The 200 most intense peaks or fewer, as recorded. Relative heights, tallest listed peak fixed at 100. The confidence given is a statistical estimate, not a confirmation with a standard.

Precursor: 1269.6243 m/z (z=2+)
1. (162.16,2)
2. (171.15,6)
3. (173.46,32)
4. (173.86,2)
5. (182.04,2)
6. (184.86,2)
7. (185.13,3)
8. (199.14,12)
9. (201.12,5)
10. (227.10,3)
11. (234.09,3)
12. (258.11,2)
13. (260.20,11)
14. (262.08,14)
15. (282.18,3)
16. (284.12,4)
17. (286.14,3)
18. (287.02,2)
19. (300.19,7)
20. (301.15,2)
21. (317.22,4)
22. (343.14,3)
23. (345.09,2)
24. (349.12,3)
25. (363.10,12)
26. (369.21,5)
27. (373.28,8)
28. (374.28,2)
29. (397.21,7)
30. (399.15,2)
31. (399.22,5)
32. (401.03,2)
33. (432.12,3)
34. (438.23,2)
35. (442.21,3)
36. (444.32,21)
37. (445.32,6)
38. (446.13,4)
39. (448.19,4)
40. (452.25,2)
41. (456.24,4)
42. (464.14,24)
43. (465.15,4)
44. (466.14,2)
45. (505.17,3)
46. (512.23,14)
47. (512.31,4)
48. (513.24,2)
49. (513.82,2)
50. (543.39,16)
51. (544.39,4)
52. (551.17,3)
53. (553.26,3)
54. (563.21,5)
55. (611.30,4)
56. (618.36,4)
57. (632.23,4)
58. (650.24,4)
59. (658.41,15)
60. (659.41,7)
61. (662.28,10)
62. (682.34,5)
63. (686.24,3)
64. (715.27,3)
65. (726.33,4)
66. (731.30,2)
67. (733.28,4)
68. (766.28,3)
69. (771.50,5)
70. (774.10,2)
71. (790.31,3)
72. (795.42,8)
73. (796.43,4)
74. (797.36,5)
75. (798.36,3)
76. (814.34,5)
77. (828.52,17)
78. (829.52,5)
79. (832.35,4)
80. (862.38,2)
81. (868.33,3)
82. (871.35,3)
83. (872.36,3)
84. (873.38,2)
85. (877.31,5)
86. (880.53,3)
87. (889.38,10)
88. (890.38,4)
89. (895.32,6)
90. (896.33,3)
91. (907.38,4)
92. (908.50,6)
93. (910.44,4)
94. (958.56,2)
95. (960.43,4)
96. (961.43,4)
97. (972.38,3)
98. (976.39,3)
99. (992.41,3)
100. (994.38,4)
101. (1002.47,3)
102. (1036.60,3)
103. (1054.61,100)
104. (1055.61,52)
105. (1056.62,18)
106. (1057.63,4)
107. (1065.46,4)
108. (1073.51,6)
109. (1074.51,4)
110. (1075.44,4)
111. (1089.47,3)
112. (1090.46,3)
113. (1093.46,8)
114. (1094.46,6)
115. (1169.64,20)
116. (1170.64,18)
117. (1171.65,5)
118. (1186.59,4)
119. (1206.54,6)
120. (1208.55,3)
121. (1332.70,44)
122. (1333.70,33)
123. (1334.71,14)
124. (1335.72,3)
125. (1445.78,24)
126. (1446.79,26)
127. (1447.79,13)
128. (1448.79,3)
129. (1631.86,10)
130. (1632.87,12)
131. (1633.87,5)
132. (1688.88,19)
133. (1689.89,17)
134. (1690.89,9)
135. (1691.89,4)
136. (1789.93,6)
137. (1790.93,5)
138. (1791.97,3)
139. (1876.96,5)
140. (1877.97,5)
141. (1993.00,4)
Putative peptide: VVTC[+57.0215]SDSTGWIYDPEGIDVALLK
Confidence: 0.99
Chemical formula: C113H176N26O38S
Calculated monoisotopic mass: 2537.2360 Da
Cleavages seen: 17 of 22
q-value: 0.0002
Measured neutral mass: 2537.234 Da
Order taken from the database: C4-D6, P14-E15, L22-K23
Ions assigned: 171.15: a(2), 185.13: int(AL), 199.14: b(2), 201.12: int(VT), 227.10: int(PE), 234.09: int(TC[+57.0215]-CO), 260.20: y(2), 262.08: int(TC[+57.0215]), 282.18: b(3)-H2O, 284.12: int(PEG), 286.14: int(GID), 300.19: b(3), 345.09: int(C[+57.0215]SD-H2O), 349.12: int(TC[+57.0215]S), 363.10: int(C[+57.0215]SD), 373.28: y(3), 374.28: y(3) 13C, 397.21: int(PEGI), 399.15: int(DPEG), 399.22: int(IDVA), 442.21: b(4)-H2O, 444.32: y(4), 445.32: y(4) 13C, 448.19: int(VTC[+57.0215]S), 464.14: int(TC[+57.0215]SD), 465.15: int(TC[+57.0215]SD) 13C, 512.23: int(PEGID), 513.24: int(PEGID) 13C, 543.39: y(5), 544.39: y(5) 13C, 611.30: int(PEGIDV), 658.41: y(6), 659.41: y(6) 13C, 662.28: b(6), 731.30: b(7)-H2O, 771.50: y(7), 828.52: y(8), 829.52: y(8) 13C, 832.35: b(8)-H2O, 889.38: b(9)-H2O, 890.38: b(9)-H2O 13C, 907.38: b(9), 1036.60: y(10)-H2O, 1054.61: y(10), 1055.61: y(10) 13C, 1056.62: y(10) 13C2, 1057.63: y(10) 13C3, 1065.46: a(10), 1075.44: b(10)-H2O, 1093.46: b(10), 1094.46: b(10) 13C, 1169.64: y(11), 1170.64: y(11) 13C, 1171.65: y(11) 13C2, 1206.54: b(11), 1332.70: y(12), 1333.70: y(12) 13C, 1334.71: y(12) 13C2, 1335.72: y(12) 13C3, 1445.78: y(13), 1446.79: y(13) 13C, 1447.79: y(13) 13C2, 1448.79: y(13) 13C3, 1631.86: y(14), 1632.87: y(14) 13C, 1633.87: y(14) 13C2, 1688.88: y(15), 1689.89: y(15) 13C, 1690.89: y(15) 13C2, 1691.89: y(15) 13C3, 1789.93: y(16), 1790.93: y(16) 13C, 1876.96: y(17), 1877.97: y(17) 13C

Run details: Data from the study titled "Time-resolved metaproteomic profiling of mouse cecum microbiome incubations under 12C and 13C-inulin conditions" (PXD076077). enzyme=trypsin. Instrument: Orbitrap Fusion (fragmentation by HCD).